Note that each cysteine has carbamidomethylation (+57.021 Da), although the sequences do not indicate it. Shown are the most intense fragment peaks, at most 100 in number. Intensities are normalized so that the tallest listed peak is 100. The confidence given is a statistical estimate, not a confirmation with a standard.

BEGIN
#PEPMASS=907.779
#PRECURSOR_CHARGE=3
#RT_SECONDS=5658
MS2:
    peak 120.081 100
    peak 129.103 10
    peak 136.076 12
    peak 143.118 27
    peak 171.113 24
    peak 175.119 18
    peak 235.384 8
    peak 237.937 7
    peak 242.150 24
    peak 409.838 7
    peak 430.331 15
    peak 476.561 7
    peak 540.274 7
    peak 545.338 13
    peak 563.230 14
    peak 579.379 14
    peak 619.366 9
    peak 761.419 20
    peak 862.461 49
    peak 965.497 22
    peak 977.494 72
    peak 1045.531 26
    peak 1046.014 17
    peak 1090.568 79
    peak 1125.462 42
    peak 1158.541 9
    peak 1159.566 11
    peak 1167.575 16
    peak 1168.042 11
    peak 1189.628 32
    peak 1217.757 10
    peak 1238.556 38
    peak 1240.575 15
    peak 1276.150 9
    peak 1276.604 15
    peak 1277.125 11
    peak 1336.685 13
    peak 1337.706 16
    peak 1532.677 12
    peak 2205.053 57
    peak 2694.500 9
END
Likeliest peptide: AVAFQDCPVDLFFVLDTSESVALR + a sodium ion in place of a proton (+21.982 Da) (site open)
Assignment confidence: 0.90
Protein match: Collagen alpha-1(VI) chain (COL6A1, P12109); Protein positions: 28-51; Taxon: Homo sapiens
Peak annotations: [(120.081, "F immonium"), (143.118, "a2+"), (171.113, "b2+"), (175.119, "y1+"), (242.150, "b3+"), (545.338, "y5+"), (761.419, "y7+"), (862.461, "y8+"), (965.497, "y17++"), (977.494, "y9+"), (1045.531, "y18++"), (1090.568, "y10+"), (1125.462, "b10+"), (1158.541, "y20-NH3++"), (1189.628, "y11+"), (1238.556, "b11+"), (1240.575, "y21++"), (1336.685, "y12+"), (1532.677, "b13+"), (2205.053, "y19+")]

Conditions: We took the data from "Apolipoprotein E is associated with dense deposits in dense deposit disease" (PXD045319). Sample source (organism): Homo sapiens. Recorded for this sample: material: laser-microdissected glomeruli (FFPE kidney biopsy). Protease for the digest: trypsin.